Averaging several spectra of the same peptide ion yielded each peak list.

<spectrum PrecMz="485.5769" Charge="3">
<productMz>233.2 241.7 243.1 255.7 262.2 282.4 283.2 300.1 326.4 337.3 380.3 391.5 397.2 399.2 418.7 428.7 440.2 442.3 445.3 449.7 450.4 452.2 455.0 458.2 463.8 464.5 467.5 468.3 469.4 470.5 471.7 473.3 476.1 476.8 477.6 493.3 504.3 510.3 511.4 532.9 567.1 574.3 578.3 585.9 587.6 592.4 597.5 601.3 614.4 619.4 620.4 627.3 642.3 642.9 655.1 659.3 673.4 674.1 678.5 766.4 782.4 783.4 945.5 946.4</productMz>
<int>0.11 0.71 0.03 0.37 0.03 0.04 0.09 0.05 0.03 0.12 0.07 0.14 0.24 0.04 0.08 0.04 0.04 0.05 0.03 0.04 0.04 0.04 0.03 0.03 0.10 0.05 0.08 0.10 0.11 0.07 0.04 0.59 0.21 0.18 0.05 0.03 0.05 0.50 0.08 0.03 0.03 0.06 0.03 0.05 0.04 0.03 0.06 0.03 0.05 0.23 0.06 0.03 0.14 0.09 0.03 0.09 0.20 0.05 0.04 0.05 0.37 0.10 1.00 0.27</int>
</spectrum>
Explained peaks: y2+ +DK = 262.2; y4+ +LE = 504.3; y5+ +D = 619.4; y6+ +Y = 782.4; y7+ +Y = 945.5; y7++ = 473.3; y9++ +PI = 578.3; b4+ = 397.2; b5+ +I = 510.3; b5++ = 255.7; b6+ +Y = 673.4; b6++ = 337.3; b7++ +Y = 418.7; b8++ +D = 476.1; b9++ +L = 532.9; b10++ +E = 597.5; y5-H2O+ = 601.3; b3-NH3+ = 283.2; b5-NH3+ = 493.3; b8-H2O++ = 467.5; b5+ isotope = 511.4; y5+ isotope = 620.4; y6+ isotope = 783.4; y7+ isotope = 946.4
Peptide: KGNPIYYDLEDK
Confidence: very strong
Theoretical neutral mass: 1453.7089 Da; Intensity explained: 62%; Protein: Probable serine hydroxymethyltransferase, cytosolic (SPAC24C9.12c, O13972)

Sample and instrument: The sample analysed here came from Schizosaccharomyces pombe. Frag. method: CID. Fragment m/z values are accurate only to about 0.5.